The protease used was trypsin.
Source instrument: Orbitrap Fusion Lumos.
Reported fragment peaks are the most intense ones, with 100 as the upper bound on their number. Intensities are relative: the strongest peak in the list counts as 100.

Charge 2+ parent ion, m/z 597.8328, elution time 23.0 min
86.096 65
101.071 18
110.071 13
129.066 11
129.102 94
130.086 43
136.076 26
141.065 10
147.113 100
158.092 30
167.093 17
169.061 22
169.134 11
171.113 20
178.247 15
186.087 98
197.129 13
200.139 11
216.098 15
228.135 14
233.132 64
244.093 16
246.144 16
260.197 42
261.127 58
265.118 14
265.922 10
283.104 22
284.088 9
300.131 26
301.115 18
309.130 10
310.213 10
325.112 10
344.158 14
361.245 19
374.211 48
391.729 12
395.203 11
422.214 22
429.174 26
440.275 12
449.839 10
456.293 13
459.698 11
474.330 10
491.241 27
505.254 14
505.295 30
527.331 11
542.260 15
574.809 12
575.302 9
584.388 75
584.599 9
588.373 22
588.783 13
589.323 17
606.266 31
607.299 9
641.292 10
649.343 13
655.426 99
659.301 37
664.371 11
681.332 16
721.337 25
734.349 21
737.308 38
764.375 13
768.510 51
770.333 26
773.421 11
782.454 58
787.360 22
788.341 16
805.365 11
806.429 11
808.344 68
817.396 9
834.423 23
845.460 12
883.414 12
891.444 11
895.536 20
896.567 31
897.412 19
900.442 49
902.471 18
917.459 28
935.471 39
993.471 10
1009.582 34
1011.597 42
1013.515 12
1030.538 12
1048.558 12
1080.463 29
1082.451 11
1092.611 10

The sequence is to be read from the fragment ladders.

The precursor has m/z 597.8328 and charge 2+, which gives a neutral mass of 1193.651 Da.

y ladder from the C-terminus, baseline water + proton = 19.018:
y1 147.113: +128.095 = K
y2 260.197: +113.084 = L/I
y3 361.245: +101.048 = T
y4 474.330: +113.085 = L/I
y5 588.373: +114.043 = N
y6 782.454: +194.081 = H(+57.02)
y7 895.536: +113.082 = L/I
y8 1009.582: +114.046 = N
Intact peptide (MH+) less the final y ion: 185.08 = a gap that fits A + N, or G + Q (order open)

b-ion ladder, read starting at the N-terminus, from a single proton (1.007):
b2 186.087: +185.080 = a gap that fits A + N, or G + Q (order open)
b3 300.131: +114.044 = N
b? 607.299: +307.168 = a gap (residues unknown)
b? 721.337: +114.038 = N
b? 834.423: +113.086 = L/I
b? 935.471: +101.048 = T
b? 1048.558: +113.087 = L/I
Last b ion to whole peptide (MH+, less water): 128.09 = K

These singly charged ions give only part of the sequence: [gap 185.080]NLH(+57.02)NLTLK. L stands for leucine or isoleucine, which have the same mass.

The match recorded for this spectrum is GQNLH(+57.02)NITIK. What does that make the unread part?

GQ accounts for the 185.080 gap (calc. 185.080).
Its calculated mass is 1193.652 Da, and the precursor gives 1193.651.

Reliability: high, 90%
Assigned peaks: 147.113 is y1 | 186.087 is b2 | 129.102 is y1-H2O | 86.096 is imm(L/I) | 782.454 is y6 | 130.086 is y1-NH3 | 260.197 is y2 | 935.471 is b8 | 1009.582 is y8 | 505.295 is y8^2+ | 158.092 is a2 | 917.459 is b8-H2O | 300.131 is b3 | 721.337 is b6 | 834.423 is b7 | 283.104 is b3-NH3 | 169.061 is b2-NH3 | 588.373 is y5 | 422.214 is int NLH(+57.02) | 895.536 is y7 | 361.245 is y3 | 101.071 is imm(Q) | 589.323 is precursor-NH3^2+ | 110.071 is imm(H) | 391.729 is y6^2+ | 1030.538 is b9-H2O | 1048.558 is b9 | 395.203 is b4-H2O | 806.429 is a7 | 474.330 is y4 | 817.396 is b7-NH3 | 607.299 is b5